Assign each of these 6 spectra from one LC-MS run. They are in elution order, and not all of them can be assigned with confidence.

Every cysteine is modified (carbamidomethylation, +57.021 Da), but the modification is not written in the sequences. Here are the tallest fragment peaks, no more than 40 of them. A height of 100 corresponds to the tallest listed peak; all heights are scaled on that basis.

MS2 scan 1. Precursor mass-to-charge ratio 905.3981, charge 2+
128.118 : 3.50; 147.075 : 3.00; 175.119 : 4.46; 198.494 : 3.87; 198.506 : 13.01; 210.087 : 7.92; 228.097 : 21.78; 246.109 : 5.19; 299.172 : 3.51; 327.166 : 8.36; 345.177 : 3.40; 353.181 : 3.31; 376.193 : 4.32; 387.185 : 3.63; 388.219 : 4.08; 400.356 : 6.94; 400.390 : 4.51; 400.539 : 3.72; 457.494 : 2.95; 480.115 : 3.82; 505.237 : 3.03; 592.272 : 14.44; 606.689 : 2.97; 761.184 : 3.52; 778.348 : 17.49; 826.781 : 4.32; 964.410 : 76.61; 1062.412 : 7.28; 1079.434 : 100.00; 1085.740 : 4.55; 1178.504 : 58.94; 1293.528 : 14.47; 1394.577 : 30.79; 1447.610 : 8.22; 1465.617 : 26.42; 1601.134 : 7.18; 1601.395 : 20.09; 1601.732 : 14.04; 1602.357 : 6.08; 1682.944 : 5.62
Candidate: unassigned
Several fragments fit a peptide of similar m/z: GSTVATDVNGEWSESNR (2+), giving y1 175.119, b3 246.109, b4 345.177, y3 376.193, y4 505.237, y5 592.272, y6 778.348, y8 964.410

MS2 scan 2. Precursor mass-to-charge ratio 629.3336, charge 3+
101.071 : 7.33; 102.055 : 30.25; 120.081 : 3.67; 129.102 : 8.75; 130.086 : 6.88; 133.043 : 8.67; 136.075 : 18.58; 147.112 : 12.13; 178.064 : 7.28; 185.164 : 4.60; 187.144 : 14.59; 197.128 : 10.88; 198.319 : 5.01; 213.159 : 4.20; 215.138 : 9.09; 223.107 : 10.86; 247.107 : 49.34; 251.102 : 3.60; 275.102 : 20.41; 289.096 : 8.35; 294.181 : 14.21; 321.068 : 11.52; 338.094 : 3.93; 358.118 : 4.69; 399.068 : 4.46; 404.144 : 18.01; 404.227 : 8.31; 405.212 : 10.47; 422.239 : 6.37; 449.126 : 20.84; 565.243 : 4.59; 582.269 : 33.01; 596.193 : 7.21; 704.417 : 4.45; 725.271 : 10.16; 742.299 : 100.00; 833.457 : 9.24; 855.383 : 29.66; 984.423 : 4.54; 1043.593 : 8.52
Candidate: TLSNQGNQPLETLETLK
Probability: 90%
Other contenders: none
Marked peaks:
immonium Q	101.071
immonium E	102.055
y1-H2O	129.102
y1-NH3	130.086
y1	147.112
a2	187.144
b2-H2O	197.128
b2	215.138
y6	704.417
y7	833.457
y9	1043.593

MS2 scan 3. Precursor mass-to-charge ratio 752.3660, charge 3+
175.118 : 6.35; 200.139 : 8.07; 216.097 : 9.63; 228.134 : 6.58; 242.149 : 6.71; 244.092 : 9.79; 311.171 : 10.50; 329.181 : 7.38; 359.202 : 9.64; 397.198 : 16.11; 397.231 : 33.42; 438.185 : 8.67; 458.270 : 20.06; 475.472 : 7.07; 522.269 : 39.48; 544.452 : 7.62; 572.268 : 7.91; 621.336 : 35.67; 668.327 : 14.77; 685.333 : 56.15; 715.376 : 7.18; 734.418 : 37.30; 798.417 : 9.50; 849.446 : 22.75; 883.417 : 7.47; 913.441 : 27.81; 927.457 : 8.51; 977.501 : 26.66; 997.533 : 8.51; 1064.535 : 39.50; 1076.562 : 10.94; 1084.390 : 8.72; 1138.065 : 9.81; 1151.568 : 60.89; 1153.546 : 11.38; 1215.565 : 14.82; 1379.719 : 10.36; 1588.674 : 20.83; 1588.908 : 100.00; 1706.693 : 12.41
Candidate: QSIENLQNLSSQDLYVTM[+15.9949]R
Probability: 99%
Other contenders: none
Marked peaks:
y1	175.118
b2	216.097
b3-H2O	311.171
b3	329.181
y3-CH4SO	359.202
y4-CH4SO	458.270
y4	522.269
b5	572.268
y5-CH4SO	621.336
b6-NH3	668.327
y5	685.333
y6-CH4SO	734.418
y6	798.417
y7-CH4SO	849.446
y7	913.441
b8	927.457
y8-CH4SO	977.501
y9-CH4SO	1064.535
y10-CH4SO	1151.568
y10	1215.565

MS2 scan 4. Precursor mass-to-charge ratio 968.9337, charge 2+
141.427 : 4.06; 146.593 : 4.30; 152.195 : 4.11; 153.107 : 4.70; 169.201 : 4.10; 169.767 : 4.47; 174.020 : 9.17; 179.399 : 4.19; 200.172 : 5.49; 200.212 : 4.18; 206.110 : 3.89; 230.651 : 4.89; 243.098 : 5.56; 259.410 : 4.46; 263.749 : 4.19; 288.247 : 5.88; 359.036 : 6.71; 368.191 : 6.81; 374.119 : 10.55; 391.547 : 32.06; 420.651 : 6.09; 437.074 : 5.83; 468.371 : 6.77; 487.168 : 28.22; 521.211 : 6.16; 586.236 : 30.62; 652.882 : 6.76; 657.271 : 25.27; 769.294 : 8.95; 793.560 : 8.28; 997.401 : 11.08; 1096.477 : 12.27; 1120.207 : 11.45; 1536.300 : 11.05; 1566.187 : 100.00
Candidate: [+42.0106]-AEEDVAALVIDNGSGM[+15.9949]CK
Probability: 90%
Other contenders: none
Marked peaks:
b2	243.098
EED internal	374.119
b4	487.168
b5	586.236
b6	657.271
y7	769.294
y9	997.401
y10	1096.477

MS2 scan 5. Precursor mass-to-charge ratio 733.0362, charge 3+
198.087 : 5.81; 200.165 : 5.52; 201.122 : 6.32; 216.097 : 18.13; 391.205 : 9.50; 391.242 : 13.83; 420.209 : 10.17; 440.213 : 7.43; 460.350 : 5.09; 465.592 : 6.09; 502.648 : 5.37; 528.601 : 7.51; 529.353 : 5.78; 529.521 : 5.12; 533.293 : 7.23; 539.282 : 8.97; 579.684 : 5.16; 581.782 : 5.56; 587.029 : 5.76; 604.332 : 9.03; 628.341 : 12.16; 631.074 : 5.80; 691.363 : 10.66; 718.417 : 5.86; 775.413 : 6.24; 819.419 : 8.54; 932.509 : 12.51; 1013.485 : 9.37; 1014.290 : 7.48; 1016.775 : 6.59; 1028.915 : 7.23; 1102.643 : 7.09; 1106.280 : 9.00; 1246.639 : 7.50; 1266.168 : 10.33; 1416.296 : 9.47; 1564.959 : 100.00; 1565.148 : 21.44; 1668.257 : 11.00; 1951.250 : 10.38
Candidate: [-17.0265]-QLSQVDPQADSLLQSAIASDK
Probability: 90%
Other contenders: none
Marked peaks:
y4	420.209
b4	440.213
y5	533.293
b5	539.282
y6	604.332
y7	691.363
y8	819.419
y9	932.509

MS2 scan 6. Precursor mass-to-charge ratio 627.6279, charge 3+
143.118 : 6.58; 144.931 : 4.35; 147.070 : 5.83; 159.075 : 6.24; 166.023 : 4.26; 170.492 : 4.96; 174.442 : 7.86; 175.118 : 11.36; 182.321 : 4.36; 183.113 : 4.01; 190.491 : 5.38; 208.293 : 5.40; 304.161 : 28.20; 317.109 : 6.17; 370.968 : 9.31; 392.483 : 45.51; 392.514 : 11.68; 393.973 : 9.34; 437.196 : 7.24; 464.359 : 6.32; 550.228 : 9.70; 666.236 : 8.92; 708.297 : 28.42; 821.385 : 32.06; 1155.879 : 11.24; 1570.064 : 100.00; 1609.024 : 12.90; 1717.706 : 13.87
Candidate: GESDNMIVTILSAMDER
Probability: 90%
Other contenders: none
Marked peaks:
a2	159.075
y1	175.118
y2	304.161
SDN internal	317.109
y4	550.228
y6	708.297
y7	821.385

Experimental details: Material from Schistosoma mansoni was analysed. Recorded for this sample: material: esophageal fragment of adult worm; time: adult, 45 days after mouse infection. Protease used: trypsin. Instrument = Q Exactive HF.